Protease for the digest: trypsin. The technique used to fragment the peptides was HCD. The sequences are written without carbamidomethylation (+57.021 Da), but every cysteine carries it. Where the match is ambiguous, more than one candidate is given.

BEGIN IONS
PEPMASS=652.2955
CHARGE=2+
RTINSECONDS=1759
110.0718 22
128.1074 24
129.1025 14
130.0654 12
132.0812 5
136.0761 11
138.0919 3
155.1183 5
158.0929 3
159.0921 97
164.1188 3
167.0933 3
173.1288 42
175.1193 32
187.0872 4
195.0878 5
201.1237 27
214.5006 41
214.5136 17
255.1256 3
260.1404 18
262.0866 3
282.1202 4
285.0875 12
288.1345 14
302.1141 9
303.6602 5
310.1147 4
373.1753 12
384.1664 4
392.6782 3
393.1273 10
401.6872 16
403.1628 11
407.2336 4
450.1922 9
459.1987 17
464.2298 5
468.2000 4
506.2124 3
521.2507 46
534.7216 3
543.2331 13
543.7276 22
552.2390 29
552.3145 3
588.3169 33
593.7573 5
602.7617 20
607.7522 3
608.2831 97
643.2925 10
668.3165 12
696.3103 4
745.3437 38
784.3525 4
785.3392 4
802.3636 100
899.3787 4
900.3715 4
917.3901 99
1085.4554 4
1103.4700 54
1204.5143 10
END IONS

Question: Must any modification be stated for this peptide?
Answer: No modifications to list.

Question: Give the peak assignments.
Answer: 175.1193 y1 | 464.2298 y4 | 521.2507 y5 | 608.2831 y6 | 745.3437 y7 | 373.1753 y7^2+ | 802.3636 y8 | 401.6872 y8^2+ | 917.3901 y9 | 459.1987 y9^2+ | 1103.4700 y10 | 552.2390 y10^2+ | 1204.5143 y11 | 602.7617 y11^2+ | 201.1237 b2 | 696.3103 b6 | 158.0929 y1-NH3 | 784.3525 y8-H2O | 785.3392 y8-NH3 | 392.6782 y8-H2O^2+ | 899.3787 y9-H2O | 900.3715 y9-NH3 | 450.1922 y9-H2O^2+ | 1085.4554 y10-H2O | 543.2331 y10-H2O^2+ | 543.7276 y10-NH3^2+ | 593.7573 y11-H2O^2+ | 173.1288 a2 | 668.3165 a6 | 643.2925 precursor-H2O^2+ | 167.0933 internal GH-CO | 195.0878 internal GH | 260.1404 internal TW-CO | 282.1202 internal GHS | 288.1345 internal TW | 302.1141 internal WD | 310.1147 internal DGH | 403.1628 internal TWD | 110.0718 immonium H | 159.0921 immonium W

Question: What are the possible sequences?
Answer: VTWDGHSGSMAR [confident]